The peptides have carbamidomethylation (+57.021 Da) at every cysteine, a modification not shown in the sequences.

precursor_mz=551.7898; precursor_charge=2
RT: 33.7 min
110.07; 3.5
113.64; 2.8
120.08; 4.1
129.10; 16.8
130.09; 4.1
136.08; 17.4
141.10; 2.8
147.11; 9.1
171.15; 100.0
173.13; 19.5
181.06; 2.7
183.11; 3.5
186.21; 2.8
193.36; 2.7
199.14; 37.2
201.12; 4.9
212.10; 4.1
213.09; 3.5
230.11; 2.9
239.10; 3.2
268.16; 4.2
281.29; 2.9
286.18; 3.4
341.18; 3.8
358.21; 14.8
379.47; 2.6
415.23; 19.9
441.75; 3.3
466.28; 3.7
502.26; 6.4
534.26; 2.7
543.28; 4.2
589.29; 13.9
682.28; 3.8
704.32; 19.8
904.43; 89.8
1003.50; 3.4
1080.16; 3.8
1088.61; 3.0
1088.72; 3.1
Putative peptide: VVSLDSSGPNK
Conf.: 99%
Alternative assignments: -
Calculated monoisotopic mass: 1101.5666 Da | Backbone bonds with an ion: 9 of 10 | Protein match: Bm8901 (bma-pnn-1, A0A0J9Y9J7) | Observed mass: 1101.565 Da
Fragment annotation:
mz,ion
129.10,y1-18
130.09,y1-17
147.11,y1
171.15,a2
173.13,internal SL-28
183.11,internal SL-18
199.14,b2
201.12,internal SL
212.10,internal PN
268.16,b3-18
286.18,b3
341.18,y3-17
358.21,y3
415.23,y4
502.26,y5
543.28,p-17(2+)
589.29,y6
704.32,y7
904.43,y9
1003.50,y10

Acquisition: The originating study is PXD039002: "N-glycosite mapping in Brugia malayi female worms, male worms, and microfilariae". The sample comes from Brugia malayi. Experimental condition: material: whole worms; time: adult female; treatment: PNGase F deglycosylation in 18O water; extract: total tryptic peptides (no enrichment). Proteins were proteolysed with trypsin. Run on Q Exactive, fragmented with HCD.